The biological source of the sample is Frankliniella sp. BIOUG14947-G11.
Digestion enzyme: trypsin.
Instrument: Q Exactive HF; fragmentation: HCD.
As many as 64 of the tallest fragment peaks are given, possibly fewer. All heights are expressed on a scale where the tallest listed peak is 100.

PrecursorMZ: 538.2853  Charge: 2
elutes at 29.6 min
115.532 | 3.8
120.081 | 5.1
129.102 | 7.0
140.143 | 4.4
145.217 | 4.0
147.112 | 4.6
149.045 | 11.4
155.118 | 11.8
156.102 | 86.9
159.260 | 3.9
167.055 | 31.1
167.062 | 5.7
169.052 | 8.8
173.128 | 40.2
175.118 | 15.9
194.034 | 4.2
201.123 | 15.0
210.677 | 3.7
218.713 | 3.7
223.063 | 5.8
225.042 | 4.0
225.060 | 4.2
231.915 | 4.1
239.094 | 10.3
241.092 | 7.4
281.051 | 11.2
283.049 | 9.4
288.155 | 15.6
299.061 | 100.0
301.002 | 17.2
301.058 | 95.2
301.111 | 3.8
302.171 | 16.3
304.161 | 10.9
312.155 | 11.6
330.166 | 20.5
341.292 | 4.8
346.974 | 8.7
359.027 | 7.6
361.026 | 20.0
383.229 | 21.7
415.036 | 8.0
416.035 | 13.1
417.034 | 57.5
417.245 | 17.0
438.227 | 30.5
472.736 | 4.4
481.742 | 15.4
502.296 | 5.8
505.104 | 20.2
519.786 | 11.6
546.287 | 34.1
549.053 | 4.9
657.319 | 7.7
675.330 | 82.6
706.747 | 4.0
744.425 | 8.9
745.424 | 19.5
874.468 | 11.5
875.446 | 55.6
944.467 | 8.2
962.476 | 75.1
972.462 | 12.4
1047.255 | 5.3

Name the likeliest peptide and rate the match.
* LSK[+72.0211]EEIER - fairly confident

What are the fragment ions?
675.330 [y5] | 962.476 [y7] | 875.446 [y6] | 173.128 [a2] | 546.287 [y4] | 438.227 [y6^2] | 383.229 [b3-H2O] | 330.166 [b5^2] | 417.245 [y3] | 175.118 [y1] | 481.742 [y7^2] | 201.123 [b2] | 304.161 [y2] | 944.467 [y7-H2O] | 657.319 [y5-H2O] | 472.736 [y7-H2O^2]

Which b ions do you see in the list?
b2 and b5.

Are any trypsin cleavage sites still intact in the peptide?
No, none.

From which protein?
Heat shock 70 kDa protein cognate 4 (LOC113213145, A0A6J1T8A0, Frankliniella occidentalis), residues 509 to 516 (not unique: other genes encoding it, 4).